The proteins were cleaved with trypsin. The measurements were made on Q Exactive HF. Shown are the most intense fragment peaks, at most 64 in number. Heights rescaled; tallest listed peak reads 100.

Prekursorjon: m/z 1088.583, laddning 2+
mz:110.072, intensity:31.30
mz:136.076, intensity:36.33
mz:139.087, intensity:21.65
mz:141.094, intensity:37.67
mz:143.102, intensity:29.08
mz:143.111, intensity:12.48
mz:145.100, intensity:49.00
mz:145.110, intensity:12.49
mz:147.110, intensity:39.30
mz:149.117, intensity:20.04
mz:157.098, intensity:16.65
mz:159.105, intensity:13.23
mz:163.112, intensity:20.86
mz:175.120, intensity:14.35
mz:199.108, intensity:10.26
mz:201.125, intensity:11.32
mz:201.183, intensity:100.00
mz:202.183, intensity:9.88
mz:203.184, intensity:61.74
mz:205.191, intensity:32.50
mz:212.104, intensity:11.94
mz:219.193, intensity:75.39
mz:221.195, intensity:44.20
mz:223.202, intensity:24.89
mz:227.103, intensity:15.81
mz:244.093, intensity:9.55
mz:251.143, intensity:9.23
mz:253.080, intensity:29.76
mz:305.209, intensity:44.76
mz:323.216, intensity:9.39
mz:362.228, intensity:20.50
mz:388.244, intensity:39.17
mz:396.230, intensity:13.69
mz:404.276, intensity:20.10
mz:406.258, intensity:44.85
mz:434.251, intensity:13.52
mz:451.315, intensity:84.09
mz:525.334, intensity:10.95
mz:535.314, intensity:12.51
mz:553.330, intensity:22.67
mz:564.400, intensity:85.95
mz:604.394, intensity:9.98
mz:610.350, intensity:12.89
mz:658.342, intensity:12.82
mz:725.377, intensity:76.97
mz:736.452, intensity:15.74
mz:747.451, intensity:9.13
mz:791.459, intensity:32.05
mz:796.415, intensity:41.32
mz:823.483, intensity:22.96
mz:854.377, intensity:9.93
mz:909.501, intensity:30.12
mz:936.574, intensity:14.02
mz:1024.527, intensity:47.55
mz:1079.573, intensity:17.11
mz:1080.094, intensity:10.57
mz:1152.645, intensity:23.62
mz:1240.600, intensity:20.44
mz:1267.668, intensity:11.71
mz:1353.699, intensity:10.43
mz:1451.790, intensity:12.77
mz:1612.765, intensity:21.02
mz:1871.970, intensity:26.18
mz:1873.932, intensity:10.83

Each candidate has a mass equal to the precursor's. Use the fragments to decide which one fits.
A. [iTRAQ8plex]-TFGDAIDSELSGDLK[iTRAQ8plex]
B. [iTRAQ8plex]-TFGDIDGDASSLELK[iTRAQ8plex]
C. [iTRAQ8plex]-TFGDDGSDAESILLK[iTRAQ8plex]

Candidate A, [iTRAQ8plex]-TFGDAIDSELSGDLK[iTRAQ8plex].

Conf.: 0.99
Peak annotations:
- 451.315: y1
- 564.400: y2
- 736.452: y4
- 823.483: y5
- 936.574: y6
- 1152.645: y8
- 1267.668: y9
- 1451.790: y11
- 406.258: b1
- 553.330: b2
- 610.350: b3
- 725.377: b4
- 796.415: b5
- 909.501: b6
- 1024.527: b7
- 1240.600: b9
- 1612.765: b13
- 535.314: b2-H2O
- 525.334: a2
- 1079.573: precursor-H2O 2+
- 244.093: GDA internal